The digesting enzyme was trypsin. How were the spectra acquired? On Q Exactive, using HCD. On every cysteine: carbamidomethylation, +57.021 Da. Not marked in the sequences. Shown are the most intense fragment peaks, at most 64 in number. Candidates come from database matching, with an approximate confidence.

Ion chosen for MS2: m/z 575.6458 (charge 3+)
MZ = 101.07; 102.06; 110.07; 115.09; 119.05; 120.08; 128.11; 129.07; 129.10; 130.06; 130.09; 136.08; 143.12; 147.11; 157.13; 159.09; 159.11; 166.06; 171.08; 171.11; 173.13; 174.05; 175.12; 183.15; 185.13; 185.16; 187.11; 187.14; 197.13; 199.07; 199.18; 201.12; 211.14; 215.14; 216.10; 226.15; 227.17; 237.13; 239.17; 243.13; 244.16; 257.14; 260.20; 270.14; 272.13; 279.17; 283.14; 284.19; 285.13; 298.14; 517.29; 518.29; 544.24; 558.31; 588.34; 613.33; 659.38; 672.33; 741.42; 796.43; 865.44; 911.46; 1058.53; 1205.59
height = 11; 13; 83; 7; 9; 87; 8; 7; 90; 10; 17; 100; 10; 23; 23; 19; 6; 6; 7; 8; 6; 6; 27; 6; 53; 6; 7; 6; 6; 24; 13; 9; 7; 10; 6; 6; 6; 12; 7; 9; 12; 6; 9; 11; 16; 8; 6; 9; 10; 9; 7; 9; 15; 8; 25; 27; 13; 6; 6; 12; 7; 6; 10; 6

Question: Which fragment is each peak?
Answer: immonium H at 110.07 | immonium F at 120.08 | a2 at 157.13 | y1 at 175.12 | b2 at 185.13 | b3 at 284.19 | y6 at 588.34 | y7 at 659.38 | y8 at 796.43 | y9 at 911.46 | y10 at 1058.53 | y11 at 1205.59

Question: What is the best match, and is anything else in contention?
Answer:
1. LAVVHFFDHASAALAR, probability 99%

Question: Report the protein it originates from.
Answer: Germinal-center associated nuclear protein (MCM3AP, O60318), residues 473 to 488.

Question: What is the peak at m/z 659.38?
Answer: Peak at m/z 659.38, assigned y7: the last 7 residues (ASAALAR), charge 1+.